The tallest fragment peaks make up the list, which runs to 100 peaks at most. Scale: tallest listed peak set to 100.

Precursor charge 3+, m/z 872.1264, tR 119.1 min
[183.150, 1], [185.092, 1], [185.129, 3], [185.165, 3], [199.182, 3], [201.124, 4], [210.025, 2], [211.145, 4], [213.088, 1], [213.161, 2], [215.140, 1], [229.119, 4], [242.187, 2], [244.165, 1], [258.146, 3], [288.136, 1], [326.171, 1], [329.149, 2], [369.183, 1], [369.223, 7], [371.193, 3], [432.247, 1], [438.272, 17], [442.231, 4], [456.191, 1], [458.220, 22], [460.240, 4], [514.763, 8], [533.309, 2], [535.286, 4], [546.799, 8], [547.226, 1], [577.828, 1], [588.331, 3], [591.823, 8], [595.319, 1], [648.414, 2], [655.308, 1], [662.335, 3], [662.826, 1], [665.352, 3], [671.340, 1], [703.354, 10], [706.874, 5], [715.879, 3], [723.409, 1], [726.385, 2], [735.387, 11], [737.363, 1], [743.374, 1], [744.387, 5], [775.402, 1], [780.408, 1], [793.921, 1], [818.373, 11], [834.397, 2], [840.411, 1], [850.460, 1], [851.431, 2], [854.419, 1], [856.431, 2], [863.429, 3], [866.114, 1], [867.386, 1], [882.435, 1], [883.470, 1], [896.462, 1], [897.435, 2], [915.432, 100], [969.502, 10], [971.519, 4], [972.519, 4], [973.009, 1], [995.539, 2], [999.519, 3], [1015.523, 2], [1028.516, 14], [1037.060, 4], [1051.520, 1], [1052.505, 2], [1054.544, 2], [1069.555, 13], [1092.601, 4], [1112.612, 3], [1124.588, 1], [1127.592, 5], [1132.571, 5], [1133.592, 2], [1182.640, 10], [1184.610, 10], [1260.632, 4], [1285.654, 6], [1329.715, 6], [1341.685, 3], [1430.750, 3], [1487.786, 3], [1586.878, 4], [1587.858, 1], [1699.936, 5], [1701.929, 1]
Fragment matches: 369.223 [y(3)]; 703.354 [y(6)]; 818.373 [y(7)]; 915.432 [y(8)]; 458.220 [y(8)++]; 1028.516 [y(9)]; 514.763 [y(9)++]; 1127.592 [y(10)]; 1184.610 [y(11)]; 1285.654 [y(12)]; 460.240 [b(5)]; 588.331 [b(6)]; 1069.555 [b(11)]; 535.286 [b(11)++]; 1182.640 [b(12)]; 591.823 [b(12)++]; 1329.715 [b(13)]; 665.352 [b(13)++]; 1430.750 [b(14)]; 715.879 [b(14)++]; 1487.786 [b(15)]; 744.387 [b(15)++]; 793.921 [b(16)++]; 1699.936 [b(17)]; 850.460 [b(17)++]; 329.149 [b(4)-H2O]; 442.231 [b(5)-H2O]; 706.874 [b(14)-H2O++]; 735.387 [b(15)-H2O++]; 432.247 [a(5)]; 866.114 [precursor-H2O+++]; 183.150 [internal LP-CO]; 185.092 [internal PN(deam)-CO]; 185.165 [internal VL-CO]; 201.124 [internal SL]; 211.145 [internal LP]; 213.088 [internal PN(deam)]; 213.161 [internal VL]; 229.119 [internal DL]; 242.187 [internal LK]; 258.146 [internal TGV]; 326.171 [internal LPN(deam)]
Best match: ASTSLKPPTADLFTGVLPN(deam)GYNPPR
Match probability: 0.99
Chemical formula: C118H184N30O37; Calculated mass: 2613.3439 Da; Matched intensity: 69%; Cleavages seen: 12 of 24; Protein: Lysosomal alpha-mannosidase (MAN2B1, O00754); Organism: Homo sapiens; Order taken from the database: A1-L5, P7-D11, G20-N22, P23-R25

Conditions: Organism of origin: Homo sapiens. Fragmented using HCD.